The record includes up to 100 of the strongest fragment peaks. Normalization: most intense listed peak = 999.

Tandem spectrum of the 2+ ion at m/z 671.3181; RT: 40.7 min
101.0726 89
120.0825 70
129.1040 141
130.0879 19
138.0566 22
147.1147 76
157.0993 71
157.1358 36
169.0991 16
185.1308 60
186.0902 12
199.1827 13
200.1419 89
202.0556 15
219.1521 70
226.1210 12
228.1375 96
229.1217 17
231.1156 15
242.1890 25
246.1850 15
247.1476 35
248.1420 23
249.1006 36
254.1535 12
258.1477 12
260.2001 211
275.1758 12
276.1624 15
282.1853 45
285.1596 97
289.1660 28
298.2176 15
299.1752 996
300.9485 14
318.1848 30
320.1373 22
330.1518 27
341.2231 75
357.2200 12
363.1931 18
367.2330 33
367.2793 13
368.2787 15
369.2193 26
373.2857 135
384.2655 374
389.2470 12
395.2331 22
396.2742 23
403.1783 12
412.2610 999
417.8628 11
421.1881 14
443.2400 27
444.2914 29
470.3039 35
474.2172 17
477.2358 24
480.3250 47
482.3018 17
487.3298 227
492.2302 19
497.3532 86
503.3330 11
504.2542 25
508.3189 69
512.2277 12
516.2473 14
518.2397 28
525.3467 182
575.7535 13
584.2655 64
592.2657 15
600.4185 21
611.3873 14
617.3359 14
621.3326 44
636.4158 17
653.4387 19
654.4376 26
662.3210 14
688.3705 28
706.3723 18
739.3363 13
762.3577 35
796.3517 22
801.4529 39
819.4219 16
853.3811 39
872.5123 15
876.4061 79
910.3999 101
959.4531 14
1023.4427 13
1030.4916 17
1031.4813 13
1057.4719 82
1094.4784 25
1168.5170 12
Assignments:
| m/z | ion |
|---|---|
| 147.1147 | y1 +K |
| 276.1624 | y2 +E |
| 363.1931 | y3 +S |
| 477.2358 | y4 +N |
| 592.2657 | y5 +D |
| 739.3363 | y6 +F |
| 796.3517 | y7 +G |
| 853.3811 | y8 +G |
| 910.3999 | y9 +G |
| 1057.4719 | y10 +F |
| 157.0993 | b2 +GV |
| 285.1596 | b3 +Q |
| 130.0879 | y1-17 |
| 258.1477 | y2-18 |
| 1168.5170 | y11-17 |
| 584.2655 | y11-18^2 |
| 129.1040 | a2 |
| 101.0726 | imm(Q) |
| 120.0825 | imm(F) |
Ranked matches:
- GVQFGGGFDNSEK - very likely
Mods: none
Theoretical neutral mass: 1340.5997 Da
Mass error: +16.4 ppm
Share of listed intensity explained: 16%
Bond coverage: 11 of 12
Order taken from the database: G1-V2

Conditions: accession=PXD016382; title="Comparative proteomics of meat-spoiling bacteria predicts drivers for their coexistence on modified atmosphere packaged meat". Experimental condition: material: bacterial cells; medium: meat simulation medium; time: exponential growth phase. Protease for the digest: trypsin. Mass spectrometer Q Exactive HF-X, fragmentation HCD.